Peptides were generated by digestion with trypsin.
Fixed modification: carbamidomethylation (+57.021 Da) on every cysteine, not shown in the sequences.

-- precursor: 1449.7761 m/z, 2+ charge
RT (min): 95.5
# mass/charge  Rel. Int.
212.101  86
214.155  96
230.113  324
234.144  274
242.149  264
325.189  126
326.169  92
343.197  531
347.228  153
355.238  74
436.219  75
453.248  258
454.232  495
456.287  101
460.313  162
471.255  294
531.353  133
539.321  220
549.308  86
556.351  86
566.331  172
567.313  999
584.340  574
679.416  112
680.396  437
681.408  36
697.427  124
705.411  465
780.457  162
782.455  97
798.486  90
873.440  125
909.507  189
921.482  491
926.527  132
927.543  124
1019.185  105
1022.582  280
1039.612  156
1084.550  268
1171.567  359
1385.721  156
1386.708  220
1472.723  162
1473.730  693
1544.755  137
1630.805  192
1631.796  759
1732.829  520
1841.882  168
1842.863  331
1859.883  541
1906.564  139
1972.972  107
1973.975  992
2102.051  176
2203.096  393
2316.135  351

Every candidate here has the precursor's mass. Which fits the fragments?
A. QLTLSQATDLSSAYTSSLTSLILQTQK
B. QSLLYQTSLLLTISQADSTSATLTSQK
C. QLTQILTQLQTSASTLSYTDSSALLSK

C
Matched b and y ions by option: 4 for A, 2 for B and 17 for C.

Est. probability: 99%
Peak labels: b5-NH3 at 567.313; b5 at 584.340; b3 at 343.197; b4-NH3 at 454.232; y9 at 921.482; y7 at 705.411; b6-NH3 at 680.396; y11 at 1171.567; internal-TQ at 230.113; b4 at 471.255; b9-NH3 at 1022.582; y2 at 234.144; y10 at 1084.550; b2 at 242.149; b4-H2O at 453.248; y16 at 1630.805; b8-NH3 at 909.507; b5-H2O at 566.331; y4 at 460.313; b7-H2O at 780.457; b9 at 1039.612; y13 at 1385.721; y3 at 347.228; y5 at 531.353; b8 at 926.527; b3-H2O at 325.189; b6 at 697.427; b6-H2O at 679.416; a2 at 214.155; b3-NH3 at 326.169; internal-TQ-H2O at 212.101